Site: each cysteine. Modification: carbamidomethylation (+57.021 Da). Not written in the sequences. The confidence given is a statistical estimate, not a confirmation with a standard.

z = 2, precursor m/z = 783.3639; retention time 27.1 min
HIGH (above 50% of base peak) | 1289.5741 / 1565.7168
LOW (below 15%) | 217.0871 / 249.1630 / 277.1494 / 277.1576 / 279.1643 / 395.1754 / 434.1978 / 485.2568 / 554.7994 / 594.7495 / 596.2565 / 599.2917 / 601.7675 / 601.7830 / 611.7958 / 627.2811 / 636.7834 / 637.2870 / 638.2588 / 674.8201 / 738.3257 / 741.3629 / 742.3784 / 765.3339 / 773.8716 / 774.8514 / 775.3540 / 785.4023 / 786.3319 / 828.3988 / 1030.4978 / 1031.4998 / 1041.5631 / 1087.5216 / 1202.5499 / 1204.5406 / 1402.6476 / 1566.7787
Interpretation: YISN[+0.9840]GTTSAANFYR [0.99]
Molecular formula: C69H100N18O24
Monoisotopic mass: 1564.7158 Da
Precursor mass error: -1.6 ppm
Explained intensity: 69%
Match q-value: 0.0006
Protein: TonB-dependent receptor (CCNA_01869, A0A0H3C7M0)
Taxon: Caulobacter vibrioides
Order taken from the database: F12-R14
Assigned peaks: {"y12": 1289.5741, "prec": 1565.7168, "b2": 277.1576, "y13": 1402.6476, "y10": 1087.5216, "y7": 828.3988, "y3": 485.2568, "prec-17^2+ isotope": 775.3540, "y9 isotope": 1031.4998, "b6": 637.2870, "y9": 1030.4978, "a2": 249.1630, "prec-17^2+": 774.8514, "y11": 1202.5499, "y4": 599.2917, "b7": 738.3257, "y12-17^2+": 636.7834, "y11^2+": 601.7830, "y6": 741.3629}

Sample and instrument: Organism of origin: Caulobacter vibrioides NA1000. Sample details: strain: NA1000; medium: PYE. Peptides were generated by digestion with trypsin. The mass spectrometer was timsTOF Pro.